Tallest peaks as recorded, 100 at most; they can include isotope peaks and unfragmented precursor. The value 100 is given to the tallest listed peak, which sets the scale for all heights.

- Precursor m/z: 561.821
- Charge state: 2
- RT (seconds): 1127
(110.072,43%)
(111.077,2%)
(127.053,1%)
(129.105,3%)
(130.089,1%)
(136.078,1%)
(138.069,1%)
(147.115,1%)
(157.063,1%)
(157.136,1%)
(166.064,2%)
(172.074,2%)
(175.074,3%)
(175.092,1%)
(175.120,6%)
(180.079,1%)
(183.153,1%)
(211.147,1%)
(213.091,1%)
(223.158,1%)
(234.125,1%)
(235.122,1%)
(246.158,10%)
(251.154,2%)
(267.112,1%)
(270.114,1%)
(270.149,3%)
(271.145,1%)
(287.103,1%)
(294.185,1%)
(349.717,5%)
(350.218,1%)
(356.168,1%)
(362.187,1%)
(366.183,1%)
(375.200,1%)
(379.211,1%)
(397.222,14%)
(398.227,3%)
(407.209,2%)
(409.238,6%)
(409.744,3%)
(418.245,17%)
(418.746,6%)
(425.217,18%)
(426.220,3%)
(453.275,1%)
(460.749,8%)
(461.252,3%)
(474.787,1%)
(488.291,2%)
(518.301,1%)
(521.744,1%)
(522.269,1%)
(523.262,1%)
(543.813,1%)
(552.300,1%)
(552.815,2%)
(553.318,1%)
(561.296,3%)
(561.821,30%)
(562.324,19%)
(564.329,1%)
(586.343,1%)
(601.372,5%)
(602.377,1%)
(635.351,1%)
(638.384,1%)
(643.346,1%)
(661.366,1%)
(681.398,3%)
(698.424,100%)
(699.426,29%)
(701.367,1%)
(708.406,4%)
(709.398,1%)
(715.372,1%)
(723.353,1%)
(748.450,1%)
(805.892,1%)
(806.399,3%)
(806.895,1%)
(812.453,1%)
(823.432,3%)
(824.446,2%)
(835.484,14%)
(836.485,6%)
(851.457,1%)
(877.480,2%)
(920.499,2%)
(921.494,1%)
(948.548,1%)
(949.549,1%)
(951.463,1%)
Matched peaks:
110.07  imm(H)
111.08  imm(H) 13C
157.06  b2-H2O
175.07  b2
175.12  y1
211.15  internal PL
235.12  internal HP
246.16  y2
270.15  b3-H2O
349.72  y6^2
350.22  y6^2 13C
375.20  y3
397.22  a4
398.23  a4 13C
407.21  b4-H2O
409.24  y7-H2O^2
409.74  y7-H2O^2 13C
418.25  y7^2
418.75  y7^2 13C
425.22  b4
426.22  b4 13C
453.28  internal PLLE
474.79  y8^2
488.29  y4
518.30  y9^2
522.27  b5
552.82  p-H2O^2
553.32  p-H2O^2 13C
561.82  p^2
562.32  p^2 13C
601.37  y5
602.38  y5 13C
635.35  b6
681.40  y6-NH3
698.42  y6
699.43  y6 13C
748.45  b7
835.48  y7
836.49  y7 13C
877.48  b8
Assignment: SSIHPLLEAR
ID confidence: 0.99
Modifications: none
Molecular formula: C49H83N15O15
Calculated mass: 1121.6193 Da
Backbone bonds with an ion: 9 of 9
Protein: ATP synthase gamma chain (atpG, A0A4P6HS73)
Residues: 62-71
Precursor neutral mass: 1121.627 Da
Termini: one end was not made by the enzyme
Order taken from the database: none

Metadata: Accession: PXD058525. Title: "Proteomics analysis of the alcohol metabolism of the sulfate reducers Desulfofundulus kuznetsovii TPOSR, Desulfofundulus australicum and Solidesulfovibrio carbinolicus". Sample conditions: material: cells; genotype: wild type; treatment: electron donor: ethanol; dose: 20 mM; medium: sulfate basal medium with cobalt and vitamin B12; time: mid-exponential phase. Digestion protease: trypsin. Instrument: Orbitrap Exploris 480 (fragmentation by HCD).